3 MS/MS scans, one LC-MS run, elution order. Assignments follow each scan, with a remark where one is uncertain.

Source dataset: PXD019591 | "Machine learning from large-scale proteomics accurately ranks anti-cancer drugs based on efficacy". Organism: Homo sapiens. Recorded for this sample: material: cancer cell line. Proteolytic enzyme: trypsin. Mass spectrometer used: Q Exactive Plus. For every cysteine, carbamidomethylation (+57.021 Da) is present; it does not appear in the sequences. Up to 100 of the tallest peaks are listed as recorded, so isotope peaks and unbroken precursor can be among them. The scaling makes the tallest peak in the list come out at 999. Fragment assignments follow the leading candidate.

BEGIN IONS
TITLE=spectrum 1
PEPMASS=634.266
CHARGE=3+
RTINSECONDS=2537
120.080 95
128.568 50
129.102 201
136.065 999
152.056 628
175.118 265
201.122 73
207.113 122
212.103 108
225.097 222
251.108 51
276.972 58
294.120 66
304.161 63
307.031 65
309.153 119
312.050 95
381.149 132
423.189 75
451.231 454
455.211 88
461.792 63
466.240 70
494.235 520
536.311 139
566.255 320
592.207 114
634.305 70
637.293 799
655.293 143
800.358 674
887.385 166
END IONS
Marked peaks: 175.12 y1, 304.16 y2, 451.23 y3, 566.26 y4, 637.29 y5, 800.36 y6, 887.39 y7, 655.29 y11++, 225.10 b2, 592.21 b5, 294.12 b3-H3PO4, 381.15 b4-H3PO4, 494.24 b5-H3PO4, 201.12 internal SL, 212.10 internal PN, 309.15 internal PPN, 120.08 F immonium
Ranked matches:
* SHS(+79.97)SLPPNNSYADFER	70%
* SHSS(+79.97)LPPNNSYADFER	20%

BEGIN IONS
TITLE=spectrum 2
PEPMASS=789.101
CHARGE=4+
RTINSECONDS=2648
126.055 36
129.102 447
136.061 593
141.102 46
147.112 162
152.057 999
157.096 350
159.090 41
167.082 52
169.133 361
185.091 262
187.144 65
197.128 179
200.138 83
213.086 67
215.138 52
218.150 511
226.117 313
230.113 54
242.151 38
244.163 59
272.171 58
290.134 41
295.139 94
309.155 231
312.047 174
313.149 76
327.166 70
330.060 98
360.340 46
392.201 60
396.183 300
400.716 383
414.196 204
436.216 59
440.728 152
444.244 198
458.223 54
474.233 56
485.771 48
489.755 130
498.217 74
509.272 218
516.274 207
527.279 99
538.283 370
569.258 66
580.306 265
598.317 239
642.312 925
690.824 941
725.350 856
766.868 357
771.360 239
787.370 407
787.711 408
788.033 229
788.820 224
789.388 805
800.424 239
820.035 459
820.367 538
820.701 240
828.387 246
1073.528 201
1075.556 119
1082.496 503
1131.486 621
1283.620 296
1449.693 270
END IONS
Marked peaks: 147.11 y1, 218.15 y2, 444.24 y4, 800.42 y7, 400.72 y7++, 1283.62 y12, 642.31 y12++, 185.09 b2, 313.15 b3, 414.20 b4, 527.28 b5, 598.32 b6, 129.10 y1-H2O, 200.14 y2-H2O, 392.20 y7-NH3++, 1449.69 y14-H3PO4, 725.35 y14-H3PO4++, 1131.49 y21-H3PO4++, 167.08 b2-H2O, 295.14 b3-H2O, 396.18 b4-H2O, 509.27 b5-H2O, 580.31 b6-H2O, 157.10 a2, 169.13 internal PV-CO, 187.14 internal TL-CO, 197.13 internal PV, 215.14 internal TL, 226.12 internal PQ, 230.11 internal QT, 309.16 internal PQT-H2O, 327.17 internal PQT, 498.22 internal PVGED, 569.26 internal PVGEDA
Ranked matches:
* SPQTLAPVGEDAMKT(+79.97)PS(+79.97)PAAEDAREPEAK	90%

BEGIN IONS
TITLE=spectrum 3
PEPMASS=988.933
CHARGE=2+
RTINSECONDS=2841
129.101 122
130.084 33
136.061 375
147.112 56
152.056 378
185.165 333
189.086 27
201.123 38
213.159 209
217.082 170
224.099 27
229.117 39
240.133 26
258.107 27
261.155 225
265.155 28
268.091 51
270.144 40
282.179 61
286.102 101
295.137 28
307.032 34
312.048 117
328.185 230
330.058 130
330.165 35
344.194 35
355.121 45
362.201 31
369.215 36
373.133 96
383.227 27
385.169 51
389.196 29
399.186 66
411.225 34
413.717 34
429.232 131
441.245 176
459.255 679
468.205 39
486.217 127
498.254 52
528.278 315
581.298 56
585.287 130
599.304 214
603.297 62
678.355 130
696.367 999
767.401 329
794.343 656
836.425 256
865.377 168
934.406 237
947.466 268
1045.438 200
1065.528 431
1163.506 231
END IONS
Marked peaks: 147.11 y1, 261.16 y2, 362.20 y3, 459.26 y4, 794.34 y7, 865.38 y8, 213.16 b2, 328.19 b3, 429.23 b4, 603.30 b6, 129.10 y1-H2O, 130.08 y1-NH3, 344.19 y3-H2O, 441.25 y4-H2O, 528.28 y5-H3PO4, 696.37 y7-H3PO4, 767.40 y8-H3PO4, 934.41 y9-H2O, 1163.51 y11-H3PO4, 411.23 b4-H2O, 498.25 b5-H2O, 585.29 b6-H2O, 185.17 a2, 189.09 internal TS, 201.12 internal SL, 217.08 internal DT, 229.12 internal LD, 240.13 internal APA, 330.17 internal LDT
Ranked matches:
* VLDTSSLT(+79.97)QSAPAS(+79.97)PTNK	75%
* VLDTSSLTQS(+79.97)APAS(+79.97)PTNK	25%